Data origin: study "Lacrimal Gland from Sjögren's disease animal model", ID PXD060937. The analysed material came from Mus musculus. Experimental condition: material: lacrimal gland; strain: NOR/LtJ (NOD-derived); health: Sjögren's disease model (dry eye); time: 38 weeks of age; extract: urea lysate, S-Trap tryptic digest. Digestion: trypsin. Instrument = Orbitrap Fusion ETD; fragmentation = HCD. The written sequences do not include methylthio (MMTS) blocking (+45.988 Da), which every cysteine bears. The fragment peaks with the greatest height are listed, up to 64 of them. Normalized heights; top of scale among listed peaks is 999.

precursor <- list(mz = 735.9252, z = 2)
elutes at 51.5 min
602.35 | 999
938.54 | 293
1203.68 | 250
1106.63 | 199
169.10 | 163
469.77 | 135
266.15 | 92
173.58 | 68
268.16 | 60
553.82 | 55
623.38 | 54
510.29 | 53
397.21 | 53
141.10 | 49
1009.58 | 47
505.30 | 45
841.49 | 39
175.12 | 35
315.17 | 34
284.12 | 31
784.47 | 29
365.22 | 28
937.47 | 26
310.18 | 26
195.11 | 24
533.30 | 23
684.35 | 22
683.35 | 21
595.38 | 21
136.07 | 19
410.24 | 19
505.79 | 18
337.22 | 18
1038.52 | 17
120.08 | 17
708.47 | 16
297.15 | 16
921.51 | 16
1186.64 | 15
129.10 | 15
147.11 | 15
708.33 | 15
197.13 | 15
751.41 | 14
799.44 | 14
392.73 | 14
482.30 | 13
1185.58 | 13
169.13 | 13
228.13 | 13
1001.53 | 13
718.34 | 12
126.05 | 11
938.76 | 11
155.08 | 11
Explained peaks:
m/z 602.35: y12++
m/z 938.54: y9
m/z 1203.68: y12
m/z 1106.63: y11
m/z 169.10: b2
m/z 469.77: y9++
m/z 266.15: internal PPA
m/z 268.16: b3
m/z 553.82: y11++
m/z 141.10: a2
m/z 1009.58: y10
m/z 505.30: y10++
m/z 841.49: y8
m/z 175.12: y1
m/z 784.47: y7
m/z 365.22: b4
m/z 195.11: internal PP
m/z 533.30: b6
m/z 337.22: a4
m/z 921.51: y9-NH3
m/z 1186.64: y12-NH3
m/z 197.13: internal VP
m/z 392.73: y7++
m/z 169.13: internal VP-CO
m/z 155.08: internal PG
Candidates, best first:
#1 PAVPPAPGPGQLTLR 0.99
Modified residues: none; Molecular formula: C67H111N19O18; Monoisotopic mass: 1469.8354 Da; Mass error: +0.3 ppm; Intensity explained: 79%; Cleavages seen: 8 of 14; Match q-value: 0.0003; Taxon: Mus musculus; Neutral mass: 1469.836 Da; Order not shown by the fragments: P1-A2, P9-L14